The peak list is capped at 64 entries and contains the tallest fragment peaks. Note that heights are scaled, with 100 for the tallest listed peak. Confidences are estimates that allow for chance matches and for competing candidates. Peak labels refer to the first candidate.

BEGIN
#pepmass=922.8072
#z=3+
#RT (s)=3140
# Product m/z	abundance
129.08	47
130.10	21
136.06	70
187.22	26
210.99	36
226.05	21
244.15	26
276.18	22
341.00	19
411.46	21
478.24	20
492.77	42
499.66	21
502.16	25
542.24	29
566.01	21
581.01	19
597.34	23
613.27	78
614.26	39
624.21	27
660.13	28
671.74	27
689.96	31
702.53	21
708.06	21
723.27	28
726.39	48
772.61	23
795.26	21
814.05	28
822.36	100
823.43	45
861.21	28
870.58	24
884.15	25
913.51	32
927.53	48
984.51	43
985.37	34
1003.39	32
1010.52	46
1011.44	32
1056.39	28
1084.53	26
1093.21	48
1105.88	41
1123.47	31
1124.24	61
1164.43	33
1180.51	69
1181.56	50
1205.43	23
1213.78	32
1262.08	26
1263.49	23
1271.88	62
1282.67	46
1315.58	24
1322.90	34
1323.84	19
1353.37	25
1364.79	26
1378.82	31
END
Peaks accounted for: y5 at 597.34; y7 +PQ at 822.36; y9 +ST at 1010.52; y10 +I at 1123.47; y11 +G at 1180.51; y21²⁺ at 1124.24; y22²⁺ +Y at 1205.43; y24²⁺ +GP at 1282.67; b9 at 1003.39; a12 at 1315.58; b5-H2O or b9²⁺ at 502.16; Imm-Y at 136.06; y7 13C at 823.43; y9 13C at 1011.44; y11 13C at 1181.56
ID: TTGPYPETRQVISGVGISTPQYSTAR
Est. probability: 0.90
Lower-ranked matches: none
PTMs: none; Formula: C120H192N34O41; Explained intensity: 31%; Bonds covered: 9 of 25; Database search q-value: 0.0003; From protein: Protein piccolo (Pclo, Q9QYX7); Position in protein: 2971-2996; Organism: Mus musculus; Observed mass: 2765.400 Da; Stretches of unproven order: G3-P4, P6-R9, Q10-V15, S18-T19, P20-Q21, Y22-R26

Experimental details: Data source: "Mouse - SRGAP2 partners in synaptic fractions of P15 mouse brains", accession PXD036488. The analysed material came from Mus musculus. Recorded for this sample: strain: Swiss; material: brain synaptic membrane fraction; time: postnatal day 15; extract: co-immunoprecipitation, on-bead tryptic digest. Digestion protease: trypsin. Acquisition: HCD on Orbitrap Fusion. The fragment scans are low resolution (about ±0.5 m/z).